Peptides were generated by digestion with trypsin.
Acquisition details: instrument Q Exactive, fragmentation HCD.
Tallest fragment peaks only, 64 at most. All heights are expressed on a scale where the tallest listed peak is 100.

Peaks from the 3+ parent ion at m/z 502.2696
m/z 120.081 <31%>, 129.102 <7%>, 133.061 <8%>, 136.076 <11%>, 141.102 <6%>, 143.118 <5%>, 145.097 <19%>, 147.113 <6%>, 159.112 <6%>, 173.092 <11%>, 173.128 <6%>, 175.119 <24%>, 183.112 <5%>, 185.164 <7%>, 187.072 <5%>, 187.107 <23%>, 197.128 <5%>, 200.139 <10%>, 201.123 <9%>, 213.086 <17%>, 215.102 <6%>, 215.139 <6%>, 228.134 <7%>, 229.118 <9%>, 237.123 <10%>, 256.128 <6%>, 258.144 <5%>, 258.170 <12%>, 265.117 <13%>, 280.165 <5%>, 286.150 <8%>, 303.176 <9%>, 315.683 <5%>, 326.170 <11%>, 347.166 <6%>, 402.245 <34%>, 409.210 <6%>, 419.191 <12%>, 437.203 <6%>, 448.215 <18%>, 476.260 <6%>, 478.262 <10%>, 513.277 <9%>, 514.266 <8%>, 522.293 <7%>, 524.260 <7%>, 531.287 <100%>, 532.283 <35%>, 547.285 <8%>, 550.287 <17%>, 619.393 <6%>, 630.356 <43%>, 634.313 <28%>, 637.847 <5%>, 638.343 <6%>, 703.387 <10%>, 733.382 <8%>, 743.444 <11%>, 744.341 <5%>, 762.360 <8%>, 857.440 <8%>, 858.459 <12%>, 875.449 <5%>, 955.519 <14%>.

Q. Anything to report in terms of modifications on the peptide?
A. The answer is no.

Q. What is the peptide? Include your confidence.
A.
* TATYLPDLVEVQR [high]

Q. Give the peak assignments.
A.
- Imm-Y, 136.076
- a2, 145.097
- b2, 173.092
- y1, 175.119
- int VQ-CO, 200.139
- int DL-CO, 201.123
- int PD, 213.086
- int VQ, 228.134
- int DL, 229.118
- int TY-CO, 237.123
- b3-H2O, 256.128
- int TY, 265.117
- y2-NH3, 286.150
- y2, 303.176
- y5²⁺, 315.683
- int LPD, 326.170
- y3, 402.245
- a4, 409.210
- b4-H2O, 419.191
- b4, 437.203
- y8²⁺, 478.262
- y4-H2O, 513.277
- y4-NH3, 514.266
- a5, 522.293
- y4, 531.287
- b5, 550.287
- y5, 630.356
- y6, 743.444
- b7, 762.360
- b8-H2O, 857.440
- y7, 858.459
- b8, 875.449
- y8, 955.519

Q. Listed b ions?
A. b2, b4, b5, b7 and b8.